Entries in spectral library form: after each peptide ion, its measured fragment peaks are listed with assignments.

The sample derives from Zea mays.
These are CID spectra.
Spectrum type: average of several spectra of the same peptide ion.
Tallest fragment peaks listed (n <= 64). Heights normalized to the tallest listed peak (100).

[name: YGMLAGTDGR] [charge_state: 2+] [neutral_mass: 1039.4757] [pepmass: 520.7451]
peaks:
221.088 [7] [b2]
232.136 [5] [y2]
347.164 [5] [y3]
352.126 [11] [b3]
437.213 [4] [a4]
448.208 [5] [y4]
460.247 [3]
465.209 [2] [b4]
486.260 [4]
488.207 [3] [y5-NH3]
488.254 [4]
505.228 [46] [y5]
536.244 [2] [b5]
550.255 [7]
558.253 [3] [y6-H2O]
576.265 [100] [y6]
601.283 [7]
602.282 [9]
665.283 [12]
671.334 [2] [y7-H2O]
672.320 [2] [y7-NH3]
689.347 [68] [y7]
749.346 [6]
750.350 [15]
764.347 [23]
820.386 [16] [y8]
828.344 [28]
877.409 [46] [y9]
941.430 [6]
Confidence: 0.99